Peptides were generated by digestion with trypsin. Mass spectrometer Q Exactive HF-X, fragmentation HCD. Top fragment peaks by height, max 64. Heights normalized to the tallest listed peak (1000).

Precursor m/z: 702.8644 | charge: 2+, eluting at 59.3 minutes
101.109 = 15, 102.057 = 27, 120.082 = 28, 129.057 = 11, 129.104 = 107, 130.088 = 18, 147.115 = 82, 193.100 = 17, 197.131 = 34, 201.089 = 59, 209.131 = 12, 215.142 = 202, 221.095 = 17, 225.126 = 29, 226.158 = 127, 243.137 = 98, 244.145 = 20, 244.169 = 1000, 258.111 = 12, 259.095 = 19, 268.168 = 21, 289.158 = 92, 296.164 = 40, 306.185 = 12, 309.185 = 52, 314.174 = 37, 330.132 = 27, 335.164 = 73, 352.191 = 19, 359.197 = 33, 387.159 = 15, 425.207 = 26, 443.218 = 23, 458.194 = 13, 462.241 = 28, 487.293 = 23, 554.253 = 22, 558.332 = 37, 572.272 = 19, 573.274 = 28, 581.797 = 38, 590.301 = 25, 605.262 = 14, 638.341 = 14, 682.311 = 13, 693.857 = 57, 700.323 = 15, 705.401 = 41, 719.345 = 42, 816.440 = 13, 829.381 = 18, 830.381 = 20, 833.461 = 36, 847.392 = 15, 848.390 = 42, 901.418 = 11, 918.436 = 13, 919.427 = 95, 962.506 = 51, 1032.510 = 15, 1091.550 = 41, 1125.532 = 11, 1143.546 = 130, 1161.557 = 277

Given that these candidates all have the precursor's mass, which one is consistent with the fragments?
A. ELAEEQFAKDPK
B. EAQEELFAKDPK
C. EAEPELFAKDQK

ELAEEQFAKDPK, candidate A. Looking at matched b and y ions, we get 18 for A, 13 for B and 4 for C.

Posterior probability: 0.99
Annotation:
y(1) 147.12
y(2) 244.17
y(3) 359.20
y(4) 487.29
y(5) 558.33
y(6) 705.40
y(7) 833.46
y(8) 962.51
y(9) 1091.55
y(10)^2 581.80
y(11)^2 638.34
b(2) 243.14
b(3) 314.17
b(4) 443.22
b(6) 700.32
b(7) 847.39
b(8) 918.44
b(10) 1161.56
y(1)-H2O 129.10
y(1)-NH3 130.09
y(2)-H2O 226.16
y(7)-NH3 816.44
b(2)-H2O 225.13
b(3)-H2O 296.16
b(4)-H2O 425.21
b(5)-H2O 554.25
b(6)-H2O 682.31
b(7)-H2O 829.38
b(10)-H2O 1143.55
b(10)-H2O^2 572.27
a(1) 102.06
a(2) 215.14
p-H2O^2 693.86
int(AE) 201.09
int(EQ) 258.11
int(EE) 259.10
int(AEE) 330.13
int(AEEQ) 458.19
int(FAKD) 462.24
immonium K 101.11
immonium F 120.08